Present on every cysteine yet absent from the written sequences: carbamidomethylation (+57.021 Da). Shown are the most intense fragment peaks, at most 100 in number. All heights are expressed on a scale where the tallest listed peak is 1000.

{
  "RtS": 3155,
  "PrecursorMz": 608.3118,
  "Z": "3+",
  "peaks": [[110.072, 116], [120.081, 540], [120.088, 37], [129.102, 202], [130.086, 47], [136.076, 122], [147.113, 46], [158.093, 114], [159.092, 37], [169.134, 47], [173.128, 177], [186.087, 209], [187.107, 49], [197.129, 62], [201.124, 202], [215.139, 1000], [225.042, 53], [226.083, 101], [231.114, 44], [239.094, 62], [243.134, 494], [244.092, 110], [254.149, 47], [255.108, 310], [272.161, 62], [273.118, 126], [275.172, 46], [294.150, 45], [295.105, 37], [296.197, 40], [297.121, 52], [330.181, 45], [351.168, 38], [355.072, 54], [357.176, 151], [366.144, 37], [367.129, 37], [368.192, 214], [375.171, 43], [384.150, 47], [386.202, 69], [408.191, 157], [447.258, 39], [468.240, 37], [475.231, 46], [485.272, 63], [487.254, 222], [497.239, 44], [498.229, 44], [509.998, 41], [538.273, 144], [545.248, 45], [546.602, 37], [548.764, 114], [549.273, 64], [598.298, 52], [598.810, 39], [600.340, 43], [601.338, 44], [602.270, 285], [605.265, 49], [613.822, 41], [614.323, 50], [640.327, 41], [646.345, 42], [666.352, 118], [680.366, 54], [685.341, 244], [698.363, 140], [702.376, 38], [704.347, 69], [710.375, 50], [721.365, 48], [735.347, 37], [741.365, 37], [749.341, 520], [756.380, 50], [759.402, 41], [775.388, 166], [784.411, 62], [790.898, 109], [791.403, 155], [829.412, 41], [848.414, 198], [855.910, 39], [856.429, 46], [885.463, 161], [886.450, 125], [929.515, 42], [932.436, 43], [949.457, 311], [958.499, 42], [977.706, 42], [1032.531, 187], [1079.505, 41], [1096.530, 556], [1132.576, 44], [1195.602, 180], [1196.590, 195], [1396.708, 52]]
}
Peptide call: LENASLVFTVFGHNM[+15.9949]K 99%
Molecular formula: C82H127N21O24S
Monoisotopic mass: 1821.9084 Da
Precursor error: +2.9 ppm
Share of listed intensity explained: 72%
Fragment annotation:
* 110.072 = imm. H
* 120.081 = imm. F
* 129.102 = y1-18
* 130.086 = y1-17
* 147.113 = y1
* 158.093 = NA-28 internal
* 173.128 = SL-28 internal
* 186.087 = NA internal
* 201.124 = SL internal
* 215.139 = a2
* 226.083 = EN-18 internal
* 243.134 = b2
* 244.092 = EN internal
* 254.149 = ASL-18 internal
* 255.108 = NAS-18 internal
* 272.161 = ASL internal
* 273.118 = NAS internal
* 294.150 = y2
* 357.176 = b3
* 375.171 = y6^2
* 386.202 = NASL internal
* 408.191 = y3
* 447.258 = SLVF internal
* 475.231 = y8^2
* 497.239 = b5-18
* 538.273 = y5-64
* 545.248 = y4
* 548.764 = y9^2
* 598.298 = y10^2
* 602.270 = y5
* 685.341 = y6-64
* 698.363 = y12^2
* 710.375 = b7-17
* 749.341 = y6
* 756.380 = b14-18^2
* 784.411 = y7-64
* 790.898 = y14^2
* 791.403 = y14^2 iso1
* 848.414 = y7
* 885.463 = y8-64
* 932.436 = y8-17
* 949.457 = y8
* 958.499 = b9-17
* 1032.531 = y9-64
* 1079.505 = y9-17
* 1096.530 = y9
* 1195.602 = y10

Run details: The sample originates from Homo sapiens. Fragmentation mode: HCD.